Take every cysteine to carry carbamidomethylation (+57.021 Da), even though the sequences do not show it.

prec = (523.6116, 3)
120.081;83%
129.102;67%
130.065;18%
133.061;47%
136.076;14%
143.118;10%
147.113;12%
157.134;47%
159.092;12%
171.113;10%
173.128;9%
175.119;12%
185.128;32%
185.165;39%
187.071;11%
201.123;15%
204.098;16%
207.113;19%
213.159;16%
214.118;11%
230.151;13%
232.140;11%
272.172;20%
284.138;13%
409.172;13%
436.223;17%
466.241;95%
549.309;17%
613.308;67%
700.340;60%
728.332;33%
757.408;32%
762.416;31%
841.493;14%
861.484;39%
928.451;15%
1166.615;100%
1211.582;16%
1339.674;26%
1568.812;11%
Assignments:
175.119: y1 +R
232.140: y2 +G
466.241: y4 +SF
613.308: y5 +F
728.332: y6 +S[+27.9949]
928.451: y8 +SL
1211.582: y10 +PW
1339.674: y11 +K
230.151: b2 +TK
841.493: b7
171.113: b3-NH3++
1568.812: precursor
120.081: F immonium
159.092: W immonium
Possible sequences:
#1 TKKPWSLS[+27.9949]FSFGR, 65%
#2 TKKPWS[+27.9949]LSFSFGR, 25%
Too few site-determining ions to place the modification firmly.
Precursor neutral mass: 1567.813 Da

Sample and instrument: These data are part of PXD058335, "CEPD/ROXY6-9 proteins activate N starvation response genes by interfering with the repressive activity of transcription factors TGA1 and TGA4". Organism(s): Arabidopsis thaliana. Proximity labeling (TurboID) was used to identify proteins near the glutaredoxin-like protein ROXY9/CEPD in Arabidopsis roots, to understand how CEPDs activate nitrogen starvation response genes through TGA1/TGA4 transcription factors. Roots from UBQ10:HA2-TurboID-ROXY9 lines (cepd quadruple mutant background) and a UBQ10:HA2-TurboID control line, grown under full-nutrition or full-to-low nitrogen transfer regimes, were biotin-labeled in 4 independent experiments. Experimental condition: strain: Col-0; material: root; treatment: biotin 150 µM, 1 h; extract: streptavidin pull-down of biotinylated proteins. Enzyme: trypsin. Data acquired on Q Exactive HF. These are deconvoluted peaks, so an ion of higher charge, the precursor included, can appear at its 1+ m/z.